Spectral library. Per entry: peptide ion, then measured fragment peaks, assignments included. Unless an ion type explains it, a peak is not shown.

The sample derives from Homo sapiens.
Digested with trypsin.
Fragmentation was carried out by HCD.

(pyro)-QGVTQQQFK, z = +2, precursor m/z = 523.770
```text
779.407	449 = y6
762.377	111 = y6-NH3
678.359	569 = y5
661.334	591 = y5-NH3
625.293	112 = b6
550.301	926 = y4
533.275	834 = y4-NH3
532.290	467 = y4-H2O
497.237	150 = b5
479.228	244 = b5-H2O
422.242	267 = y3
405.214	217 = y3-NH3
369.178	818 = b4
351.167	999 = b4-H2O
294.182	627 = y2
268.130	293 = b3
257.125	135 = internal QQ
240.135	579 = a3
230.114	420 = internal TQ
212.104	239 = internal TQ-H2O
201.124	194 = internal VT
183.113	139 = internal VT-H2O
173.129	121 = internal VT-CO
147.113	506 = y1
130.087	282 = y1-NH3
129.103	306 = y1-H2O
```
Probability: 0.99

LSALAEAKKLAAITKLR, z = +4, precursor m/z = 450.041
```text
1013.688	139 = y9
885.592	277 = y8
772.507	367 = y7
763.496	327 = y14++
706.955	999 = y13++
701.471	279 = y6
671.437	364 = y12++
662.430	95 = y12-H2O++
630.433	245 = y5
606.915	268 = y11++
571.396	109 = y10++
562.024	871 = y16+++
533.013	639 = y15+++
517.348	546 = y4
509.668	449 = y14+++ iso1
509.334	440 = y14+++
507.348	89 = y9++
471.973	325 = y13+++ iso1
471.639	315 = y13+++
416.300	136 = y3
351.239	69 = y6++
288.204	65 = y2
272.162	213 = b3
254.151	110 = b3-H2O
201.124	207 = b2
201.088	78 = internal AE
200.141	104 = y3-NH3++
185.129	261 = internal AL
183.114	91 = b2-H2O
175.120	95 = y1
173.129	336 = a2
159.077	204 = internal SA
157.134	395 = internal AL-CO
131.082	235 = internal SA-CO
```
Probability: 0.99